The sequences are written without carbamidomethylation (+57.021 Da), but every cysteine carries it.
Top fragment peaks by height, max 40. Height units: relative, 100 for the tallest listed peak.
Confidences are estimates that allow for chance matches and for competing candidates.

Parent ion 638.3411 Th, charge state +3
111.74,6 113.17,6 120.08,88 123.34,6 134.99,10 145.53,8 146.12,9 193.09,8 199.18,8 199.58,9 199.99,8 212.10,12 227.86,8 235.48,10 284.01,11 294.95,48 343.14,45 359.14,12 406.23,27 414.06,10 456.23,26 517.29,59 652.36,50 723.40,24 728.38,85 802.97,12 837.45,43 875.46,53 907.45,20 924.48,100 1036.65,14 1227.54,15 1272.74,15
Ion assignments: y4 406.23 | y6 +FV 652.36 | y7 +A 723.40 | y8 +N 837.45 | y9 +S 924.48 | b5 517.29 | b7 +PN 728.38 | b8 +F 875.46 | y9-NH3 907.45 | internal PN 212.10 | imm F 120.08
Top candidate: RVGGFPNFLSNAFVSTAK selected as M+1
Confidence: 0.90
Mods: none
Chemical formula: C88H134N24O24
Calculated monoisotopic mass: 1911.0003 Da
Explained intensity: 65%
From protein: Tudor-interacting repair regulator protein (NUDT16L1, Q9BRJ7)
Location: 153-170
Precursor neutral mass: 1912.001 Da (M+1 peak)
Order not fixed by the main ion series: R1-F5, P6-N7, F13-V14, S15-K18

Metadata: The analysed material came from Homo sapiens. Fragmentation type: HCD.